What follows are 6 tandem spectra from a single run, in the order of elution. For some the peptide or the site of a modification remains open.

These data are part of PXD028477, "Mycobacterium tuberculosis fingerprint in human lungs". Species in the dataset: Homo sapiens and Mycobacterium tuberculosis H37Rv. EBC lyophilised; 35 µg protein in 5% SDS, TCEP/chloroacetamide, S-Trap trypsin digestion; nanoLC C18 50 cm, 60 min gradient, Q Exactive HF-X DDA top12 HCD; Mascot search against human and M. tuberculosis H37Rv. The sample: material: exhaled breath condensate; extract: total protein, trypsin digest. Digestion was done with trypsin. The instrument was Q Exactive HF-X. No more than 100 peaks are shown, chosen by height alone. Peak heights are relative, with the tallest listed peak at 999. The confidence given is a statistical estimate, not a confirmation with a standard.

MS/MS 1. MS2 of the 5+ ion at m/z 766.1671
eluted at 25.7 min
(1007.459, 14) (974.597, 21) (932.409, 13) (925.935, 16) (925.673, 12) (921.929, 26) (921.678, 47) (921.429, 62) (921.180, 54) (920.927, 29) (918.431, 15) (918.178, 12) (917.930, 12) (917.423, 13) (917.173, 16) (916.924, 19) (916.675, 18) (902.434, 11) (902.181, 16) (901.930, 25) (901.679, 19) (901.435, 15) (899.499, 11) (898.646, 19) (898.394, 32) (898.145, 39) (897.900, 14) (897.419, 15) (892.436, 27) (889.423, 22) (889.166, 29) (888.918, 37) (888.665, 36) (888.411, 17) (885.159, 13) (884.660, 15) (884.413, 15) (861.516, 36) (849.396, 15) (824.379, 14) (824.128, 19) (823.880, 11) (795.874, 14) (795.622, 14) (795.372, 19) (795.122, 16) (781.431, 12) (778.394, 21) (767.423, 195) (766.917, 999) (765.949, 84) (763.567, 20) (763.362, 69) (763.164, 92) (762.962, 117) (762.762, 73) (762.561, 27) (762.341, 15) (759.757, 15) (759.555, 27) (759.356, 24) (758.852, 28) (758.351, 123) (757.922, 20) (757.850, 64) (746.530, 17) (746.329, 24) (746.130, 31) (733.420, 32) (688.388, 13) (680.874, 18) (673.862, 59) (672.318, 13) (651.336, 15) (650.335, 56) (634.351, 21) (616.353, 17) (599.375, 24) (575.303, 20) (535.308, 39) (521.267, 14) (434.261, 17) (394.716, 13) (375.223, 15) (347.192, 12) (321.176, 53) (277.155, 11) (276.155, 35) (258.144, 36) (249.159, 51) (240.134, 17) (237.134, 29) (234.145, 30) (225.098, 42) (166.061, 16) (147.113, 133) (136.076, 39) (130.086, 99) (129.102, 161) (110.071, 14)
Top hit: unknown

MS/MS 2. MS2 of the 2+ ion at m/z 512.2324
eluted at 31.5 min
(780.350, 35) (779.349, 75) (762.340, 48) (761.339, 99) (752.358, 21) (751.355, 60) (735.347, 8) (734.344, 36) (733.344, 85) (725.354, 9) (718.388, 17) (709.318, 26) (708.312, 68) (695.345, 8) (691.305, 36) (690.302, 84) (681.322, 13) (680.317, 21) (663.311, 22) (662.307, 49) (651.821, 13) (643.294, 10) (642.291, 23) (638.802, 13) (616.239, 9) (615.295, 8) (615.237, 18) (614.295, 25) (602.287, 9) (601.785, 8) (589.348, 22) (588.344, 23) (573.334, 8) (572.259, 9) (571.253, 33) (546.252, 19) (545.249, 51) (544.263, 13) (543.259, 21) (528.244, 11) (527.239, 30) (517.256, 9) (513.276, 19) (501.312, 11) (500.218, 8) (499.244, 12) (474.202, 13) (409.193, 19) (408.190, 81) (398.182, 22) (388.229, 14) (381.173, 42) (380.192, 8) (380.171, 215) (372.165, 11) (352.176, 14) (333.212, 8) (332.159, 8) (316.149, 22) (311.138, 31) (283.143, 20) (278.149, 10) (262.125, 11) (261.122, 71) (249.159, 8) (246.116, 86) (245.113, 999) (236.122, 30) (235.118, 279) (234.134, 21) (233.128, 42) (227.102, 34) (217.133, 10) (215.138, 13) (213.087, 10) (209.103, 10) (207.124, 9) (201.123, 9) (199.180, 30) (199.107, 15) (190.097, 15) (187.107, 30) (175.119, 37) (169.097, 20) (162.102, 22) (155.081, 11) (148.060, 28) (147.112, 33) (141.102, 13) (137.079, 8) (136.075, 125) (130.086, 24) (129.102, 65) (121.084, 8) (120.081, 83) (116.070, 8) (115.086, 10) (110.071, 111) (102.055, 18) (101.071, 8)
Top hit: YFHAPYPE, 70%
Peak labels:
102.055 immonium E
110.071 immonium H
120.081 immonium F
121.084 immonium F 13C
136.075 immonium Y
137.079 immonium Y 13C
141.102 int. AP-28
148.060 y_1
169.097 int. AP
209.103 int. HA
227.102 y_2-18
233.128 int. PY-28
245.113 y_2
246.116 y_2 13C
261.122 int. PY
262.125 int. PY 13C
283.143 a_2
311.138 b_2
332.159 int. APY
751.355 a_6
752.358 a_6 13C
761.339 b_6-18
762.340 b_6-18 13C
779.349 b_6
780.350 b_6 13C

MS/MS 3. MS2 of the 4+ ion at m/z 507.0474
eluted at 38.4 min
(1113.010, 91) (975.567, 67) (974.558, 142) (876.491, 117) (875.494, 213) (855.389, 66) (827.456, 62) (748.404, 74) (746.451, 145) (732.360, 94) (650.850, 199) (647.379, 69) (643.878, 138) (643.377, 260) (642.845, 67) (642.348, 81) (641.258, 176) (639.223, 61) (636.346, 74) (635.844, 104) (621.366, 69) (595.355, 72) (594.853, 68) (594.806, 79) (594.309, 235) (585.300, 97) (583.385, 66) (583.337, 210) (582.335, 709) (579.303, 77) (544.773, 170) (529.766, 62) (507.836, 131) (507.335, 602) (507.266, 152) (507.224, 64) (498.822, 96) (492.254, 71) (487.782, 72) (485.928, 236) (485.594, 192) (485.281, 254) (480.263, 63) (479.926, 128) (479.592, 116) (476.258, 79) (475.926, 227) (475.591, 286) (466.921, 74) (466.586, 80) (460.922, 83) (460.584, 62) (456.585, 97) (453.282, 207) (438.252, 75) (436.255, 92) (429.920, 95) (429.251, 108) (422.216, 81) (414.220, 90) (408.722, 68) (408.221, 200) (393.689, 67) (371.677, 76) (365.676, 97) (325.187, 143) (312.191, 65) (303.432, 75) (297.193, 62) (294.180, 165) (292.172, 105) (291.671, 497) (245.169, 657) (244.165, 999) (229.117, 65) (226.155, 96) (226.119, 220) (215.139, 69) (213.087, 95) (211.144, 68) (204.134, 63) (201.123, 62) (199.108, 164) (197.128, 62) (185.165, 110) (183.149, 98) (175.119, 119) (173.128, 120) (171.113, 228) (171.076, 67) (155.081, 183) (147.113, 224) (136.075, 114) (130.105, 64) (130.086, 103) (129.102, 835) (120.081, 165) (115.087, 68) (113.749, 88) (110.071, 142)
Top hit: KVPQVSTPTLVEVSRSLGK, 99%
Mods: none; Chemical formula: C89H157N25O28; Calculated mass: 2024.1630 Da; Bonds covered: 9 of 18; Protein's organism: Bos taurus
Peak labels:
129.102 y_1-18
130.086 y_1-17
130.105 y_1-18 13C
147.113 y_1
204.134 y_2
211.144 b_2-17
429.251 y_12^3
436.255 b_4-17
438.252 y_8^2
453.282 b_4
487.782 y_9^2
594.853 y_11^2
595.355 y_11^2 13C
621.366 b_6-18
643.377 y_12^2
643.878 y_12^2 13C
647.379 y_6
746.451 y_7
875.494 y_8
876.491 y_8 13C
974.558 y_9
975.567 y_9 13C

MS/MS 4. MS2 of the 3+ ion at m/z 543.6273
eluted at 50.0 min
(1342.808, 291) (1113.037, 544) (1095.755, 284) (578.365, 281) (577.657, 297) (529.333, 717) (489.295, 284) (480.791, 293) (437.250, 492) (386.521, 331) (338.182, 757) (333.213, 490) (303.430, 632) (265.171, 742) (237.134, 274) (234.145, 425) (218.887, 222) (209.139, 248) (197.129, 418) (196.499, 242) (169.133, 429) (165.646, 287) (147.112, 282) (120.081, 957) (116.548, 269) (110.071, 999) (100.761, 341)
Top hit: not identified

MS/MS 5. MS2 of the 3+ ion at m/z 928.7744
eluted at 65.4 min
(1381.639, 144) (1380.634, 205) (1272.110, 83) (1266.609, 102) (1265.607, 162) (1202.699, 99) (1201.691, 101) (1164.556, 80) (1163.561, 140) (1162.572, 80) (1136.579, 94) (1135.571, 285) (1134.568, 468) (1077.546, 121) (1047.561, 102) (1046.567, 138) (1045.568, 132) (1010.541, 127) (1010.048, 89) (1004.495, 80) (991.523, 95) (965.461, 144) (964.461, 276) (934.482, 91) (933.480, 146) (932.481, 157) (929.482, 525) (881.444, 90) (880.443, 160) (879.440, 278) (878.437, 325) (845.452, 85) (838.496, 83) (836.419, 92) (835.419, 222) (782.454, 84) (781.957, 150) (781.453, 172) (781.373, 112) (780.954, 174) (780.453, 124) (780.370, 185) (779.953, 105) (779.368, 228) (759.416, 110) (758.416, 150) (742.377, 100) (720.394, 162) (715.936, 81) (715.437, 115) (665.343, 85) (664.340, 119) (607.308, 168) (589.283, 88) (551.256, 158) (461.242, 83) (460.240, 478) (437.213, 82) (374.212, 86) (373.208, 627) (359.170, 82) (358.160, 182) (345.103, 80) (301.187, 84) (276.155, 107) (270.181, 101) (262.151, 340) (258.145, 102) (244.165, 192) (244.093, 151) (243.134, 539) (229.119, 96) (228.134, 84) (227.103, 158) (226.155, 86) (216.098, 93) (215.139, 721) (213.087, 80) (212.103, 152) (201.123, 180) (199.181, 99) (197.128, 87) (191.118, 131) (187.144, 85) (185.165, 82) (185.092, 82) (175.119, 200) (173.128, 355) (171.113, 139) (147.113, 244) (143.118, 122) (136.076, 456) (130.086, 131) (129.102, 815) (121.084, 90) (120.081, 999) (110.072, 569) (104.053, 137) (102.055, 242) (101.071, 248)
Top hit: IEDSFSVKEQLQDMGLEDLFSPEK, 90%
Mods: none; Chemical formula: C122H190N28O44S; Calculated mass: 2783.3211 Da; Bonds covered: 15 of 23; Protein's organism: Bos taurus
Peak labels:
101.071 immonium Q
102.055 immonium E
104.053 immonium M
120.081 immonium F
121.084 immonium F 13C
129.102 y_1-18
130.086 y_1-17
147.113 y_1
215.139 a_2
243.134 b_2
258.145 y_2-18
276.155 y_2
358.160 b_3
373.208 y_3
374.212 y_3 13C
460.240 y_4
461.242 y_4 13C
607.308 y_5
720.394 y_6
835.419 y_7
836.419 y_7 13C
964.461 y_8
965.461 y_8 13C
1077.546 y_9
1134.568 y_10
1135.571 y_10 13C
1136.579 y_10 13C2
1163.561 b_10
1164.556 b_10 13C
1265.607 y_11
1266.609 y_11 13C
1380.634 y_12
1381.639 y_12 13C

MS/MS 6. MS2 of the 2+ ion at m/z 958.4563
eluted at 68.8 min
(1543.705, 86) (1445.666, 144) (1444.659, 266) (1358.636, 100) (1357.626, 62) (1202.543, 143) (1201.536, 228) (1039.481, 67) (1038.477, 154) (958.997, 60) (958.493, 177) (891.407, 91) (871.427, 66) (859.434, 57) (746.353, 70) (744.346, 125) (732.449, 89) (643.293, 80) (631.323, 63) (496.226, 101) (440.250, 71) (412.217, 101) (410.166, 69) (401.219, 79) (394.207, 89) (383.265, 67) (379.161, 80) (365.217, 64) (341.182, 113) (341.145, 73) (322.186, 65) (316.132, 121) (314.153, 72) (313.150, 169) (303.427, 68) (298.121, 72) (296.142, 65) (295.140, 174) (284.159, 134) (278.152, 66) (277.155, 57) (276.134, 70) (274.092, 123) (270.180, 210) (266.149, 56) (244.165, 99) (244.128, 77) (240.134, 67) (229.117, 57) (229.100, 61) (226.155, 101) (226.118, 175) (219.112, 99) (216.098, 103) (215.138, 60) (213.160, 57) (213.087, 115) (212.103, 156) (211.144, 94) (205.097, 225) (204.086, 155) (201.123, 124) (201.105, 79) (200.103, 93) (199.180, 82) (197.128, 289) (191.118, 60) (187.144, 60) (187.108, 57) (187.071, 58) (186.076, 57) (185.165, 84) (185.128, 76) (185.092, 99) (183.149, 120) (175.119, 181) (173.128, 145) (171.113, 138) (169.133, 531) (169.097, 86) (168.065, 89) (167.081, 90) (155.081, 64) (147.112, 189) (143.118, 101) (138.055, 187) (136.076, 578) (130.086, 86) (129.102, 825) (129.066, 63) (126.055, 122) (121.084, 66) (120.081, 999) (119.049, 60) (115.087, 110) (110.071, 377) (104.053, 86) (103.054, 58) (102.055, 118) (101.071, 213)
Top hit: FGAPVSGVYFFTFSMMK, 99%
Mods: none; Chemical formula: C93H130N18O22S2; Calculated mass: 1914.9048 Da; Bonds covered: 12 of 16; Protein's organism: Homo sapiens
Peak labels:
104.053 immonium M
120.081 immonium F
121.084 immonium F 13C
129.102 y_1-18
130.086 y_1-17
136.076 immonium Y
147.112 y_1
205.097 b_2
226.118 int. GAP
244.128 int. VSG
266.149 int. PVS-18
276.134 b_3
278.152 y_2
284.159 int. PVS
341.182 int. PVSG
440.250 int. PVSGV
496.226 y_4
643.293 y_5
744.346 y_6
891.407 y_7
1038.477 y_8
1039.481 y_8 13C
1201.536 y_9
1202.543 y_9 13C
1357.626 y_11
1358.636 y_11 13C
1444.659 y_12
1445.666 y_12 13C